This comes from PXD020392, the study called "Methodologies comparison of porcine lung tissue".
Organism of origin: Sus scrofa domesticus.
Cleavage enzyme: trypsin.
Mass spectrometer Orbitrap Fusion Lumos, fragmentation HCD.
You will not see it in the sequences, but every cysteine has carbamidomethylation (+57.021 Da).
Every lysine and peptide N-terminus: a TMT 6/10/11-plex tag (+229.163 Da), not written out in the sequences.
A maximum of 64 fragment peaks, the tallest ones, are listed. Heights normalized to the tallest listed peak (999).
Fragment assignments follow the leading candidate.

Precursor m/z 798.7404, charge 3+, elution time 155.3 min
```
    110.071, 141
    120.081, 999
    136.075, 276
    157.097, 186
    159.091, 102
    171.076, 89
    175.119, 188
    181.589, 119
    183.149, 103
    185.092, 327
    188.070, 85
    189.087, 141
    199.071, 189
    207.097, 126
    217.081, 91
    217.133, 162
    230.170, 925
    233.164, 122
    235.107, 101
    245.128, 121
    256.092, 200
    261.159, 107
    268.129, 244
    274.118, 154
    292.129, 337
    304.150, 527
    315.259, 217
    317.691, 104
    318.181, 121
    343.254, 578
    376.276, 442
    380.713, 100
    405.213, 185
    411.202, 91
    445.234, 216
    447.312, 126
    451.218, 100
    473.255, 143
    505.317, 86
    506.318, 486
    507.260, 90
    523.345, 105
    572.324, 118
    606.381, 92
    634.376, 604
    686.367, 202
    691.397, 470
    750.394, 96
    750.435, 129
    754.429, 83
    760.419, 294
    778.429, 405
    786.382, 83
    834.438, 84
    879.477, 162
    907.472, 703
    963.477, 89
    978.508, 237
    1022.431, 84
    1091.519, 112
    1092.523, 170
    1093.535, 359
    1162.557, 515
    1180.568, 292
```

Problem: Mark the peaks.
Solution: 207.10 -> y2 | 304.15 -> y3 | 451.22 -> y4 | 343.25 -> b1 | 506.32 -> b2 | 634.38 -> b3 | 691.40 -> b4 | 778.43 -> b5 | 907.47 -> b6 | 978.51 -> b7 | 1093.54 -> b8 | 1180.57 -> b9 | 189.09 -> y2-18 | 760.42 -> b5-18 | 1162.56 -> b9-18 | 315.26 -> a1 | 606.38 -> a3 | 750.44 -> a5 | 879.48 -> a6 | 157.10 -> internal-PS-28 | 185.09 -> internal-PS | 199.07 -> internal-SE-18 | 217.08 -> internal-SE | 217.13 -> internal-FP-28 | 233.16 -> internal-FL-28 | 235.11 -> internal-FS | 245.13 -> internal-FP | 261.16 -> internal-FL | 292.13 -> internal-YQ | 318.18 -> internal-GFL | 405.21 -> internal-SGFL | 120.08 -> immonium F | 136.08 -> immonium Y | 230.17 -> intact tag

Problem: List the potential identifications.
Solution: IYQGSEADSVFSGFLIFPST [confident, 99%]